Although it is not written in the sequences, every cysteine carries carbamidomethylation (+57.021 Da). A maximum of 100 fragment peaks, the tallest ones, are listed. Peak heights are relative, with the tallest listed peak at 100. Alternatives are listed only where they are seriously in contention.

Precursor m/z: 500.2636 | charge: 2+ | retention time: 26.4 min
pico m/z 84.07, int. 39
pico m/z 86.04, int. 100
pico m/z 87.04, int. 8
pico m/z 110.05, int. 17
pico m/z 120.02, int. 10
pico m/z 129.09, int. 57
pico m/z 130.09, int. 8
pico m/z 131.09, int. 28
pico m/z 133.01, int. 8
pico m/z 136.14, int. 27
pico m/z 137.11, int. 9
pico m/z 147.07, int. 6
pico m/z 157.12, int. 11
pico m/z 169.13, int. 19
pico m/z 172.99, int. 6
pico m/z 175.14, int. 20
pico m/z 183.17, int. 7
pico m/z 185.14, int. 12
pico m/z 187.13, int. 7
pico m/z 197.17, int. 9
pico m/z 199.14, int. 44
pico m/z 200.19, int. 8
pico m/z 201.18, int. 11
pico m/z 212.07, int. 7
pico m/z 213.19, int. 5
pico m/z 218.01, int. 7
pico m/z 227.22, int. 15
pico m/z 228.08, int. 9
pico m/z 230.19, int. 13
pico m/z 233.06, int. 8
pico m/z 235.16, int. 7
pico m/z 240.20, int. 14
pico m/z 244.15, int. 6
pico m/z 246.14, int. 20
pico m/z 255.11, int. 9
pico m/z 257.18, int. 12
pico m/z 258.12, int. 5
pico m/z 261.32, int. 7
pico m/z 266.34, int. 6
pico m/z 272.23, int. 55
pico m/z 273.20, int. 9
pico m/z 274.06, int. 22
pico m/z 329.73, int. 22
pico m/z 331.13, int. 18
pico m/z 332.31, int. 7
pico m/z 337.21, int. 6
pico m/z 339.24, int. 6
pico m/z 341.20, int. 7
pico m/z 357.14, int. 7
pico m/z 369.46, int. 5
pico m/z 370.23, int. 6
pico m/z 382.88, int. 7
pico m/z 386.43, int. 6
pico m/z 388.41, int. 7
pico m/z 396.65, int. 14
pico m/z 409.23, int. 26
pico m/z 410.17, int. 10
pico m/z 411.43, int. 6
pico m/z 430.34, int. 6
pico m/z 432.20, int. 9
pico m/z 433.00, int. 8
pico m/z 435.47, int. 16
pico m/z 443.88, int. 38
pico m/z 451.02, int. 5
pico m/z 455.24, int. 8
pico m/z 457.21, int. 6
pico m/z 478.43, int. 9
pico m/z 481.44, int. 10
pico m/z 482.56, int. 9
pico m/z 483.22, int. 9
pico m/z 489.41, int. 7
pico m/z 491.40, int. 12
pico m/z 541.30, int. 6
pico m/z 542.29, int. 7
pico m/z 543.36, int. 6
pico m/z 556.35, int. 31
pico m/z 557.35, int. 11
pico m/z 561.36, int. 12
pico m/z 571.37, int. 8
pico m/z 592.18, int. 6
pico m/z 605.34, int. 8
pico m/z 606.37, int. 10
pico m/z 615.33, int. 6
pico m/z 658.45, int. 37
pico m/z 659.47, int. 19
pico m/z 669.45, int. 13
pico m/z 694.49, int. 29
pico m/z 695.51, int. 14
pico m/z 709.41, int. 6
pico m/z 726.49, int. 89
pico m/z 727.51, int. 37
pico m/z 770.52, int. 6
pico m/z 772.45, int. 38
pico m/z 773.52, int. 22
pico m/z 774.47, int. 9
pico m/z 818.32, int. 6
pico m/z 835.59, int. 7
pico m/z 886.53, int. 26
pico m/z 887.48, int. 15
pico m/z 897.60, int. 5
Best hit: LCGLFHPR (0.99)
Monoisotopic mass: 998.5120 Da
Precursor error: +0.6 ppm
Share of listed intensity explained: 32%
Bond coverage: 7 of 7
Protein match: Ubiquitin-like domain-containing protein (TGME49_278780, S8ESJ2)
Location: 98-105
Species: Toxoplasma gondii
Neutral mass: 998.513 Da
Order not shown by the fragments: none
Fragment ions:
- 110.05: imm(H)
- 120.02: imm(F)
- 157.12: y1-H2O
- 175.14: y1
- 246.14: a2
- 272.23: y2
- 274.06: b2
- 331.13: b3
- 409.23: y3
- 443.88: y7++
- 491.40: precursor-H2O++
- 556.35: y4
- 557.35: y4 isotope
- 669.45: y5
- 709.41: y6-NH3
- 726.49: y6
- 727.51: y6 isotope
- 886.53: y7
- 887.48: y7 isotope

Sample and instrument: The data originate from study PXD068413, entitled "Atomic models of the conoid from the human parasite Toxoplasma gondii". The sample is from Toxoplasma gondii. Proteins were digested with trypsin. Data were collected on Orbitrap Eclipse. Fragment m/z values are accurate only to about 0.5.